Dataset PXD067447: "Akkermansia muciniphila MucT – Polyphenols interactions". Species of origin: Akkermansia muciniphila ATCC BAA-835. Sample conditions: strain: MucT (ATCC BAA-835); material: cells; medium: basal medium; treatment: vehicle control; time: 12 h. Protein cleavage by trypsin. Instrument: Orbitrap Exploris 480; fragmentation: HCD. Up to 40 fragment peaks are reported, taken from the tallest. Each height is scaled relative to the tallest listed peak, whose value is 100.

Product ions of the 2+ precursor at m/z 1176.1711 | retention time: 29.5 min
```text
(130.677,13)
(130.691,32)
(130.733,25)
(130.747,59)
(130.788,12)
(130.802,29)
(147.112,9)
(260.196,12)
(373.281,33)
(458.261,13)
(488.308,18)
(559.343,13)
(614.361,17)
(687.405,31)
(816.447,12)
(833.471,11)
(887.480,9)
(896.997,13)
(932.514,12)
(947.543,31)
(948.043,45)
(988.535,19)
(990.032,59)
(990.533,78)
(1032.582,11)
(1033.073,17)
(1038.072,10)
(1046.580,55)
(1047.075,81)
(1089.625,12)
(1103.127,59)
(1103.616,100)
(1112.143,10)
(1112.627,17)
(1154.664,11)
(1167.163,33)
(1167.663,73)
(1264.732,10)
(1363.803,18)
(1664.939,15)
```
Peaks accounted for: 1103.62: y_22-NH3++, 1047.08: y_21-NH3++, 990.53: b_20++ iso1, 1167.66: precursor-NH3++, 990.03: b_20++, 1103.13: b_22++, 1046.58: b_21++, 948.04: y_19++ iso1, 1167.16: precursor-H2O++, 373.28: y_3, 687.41: y_7, 947.54: y_19++, 988.54: y_10, 1363.80: b_13, 488.31: y_4, 614.36: b_5, 1664.94: b_16, 559.34: y_5, 458.26: b_4, 897.00: b_18++, 260.20: y_2, 816.45: y_8, 932.51: b_19++, 1038.07: b_21-NH3++, 1264.73: b_12, 887.48: y_9, 147.11: y_1
Match: KLTDRPIVAGNVVTAEGAADLIK
Reliability: 0.99
Runners-up: none
Theoretical neutral mass: 2350.3220 Da | Mass error: +2.4 ppm | Explained intensity: 77% | Backbone bonds with an ion: 12 of 22 | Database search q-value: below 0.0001 | Protein: Inosine-5'-monophosphate dehydrogenase (guaB, B2UQ38)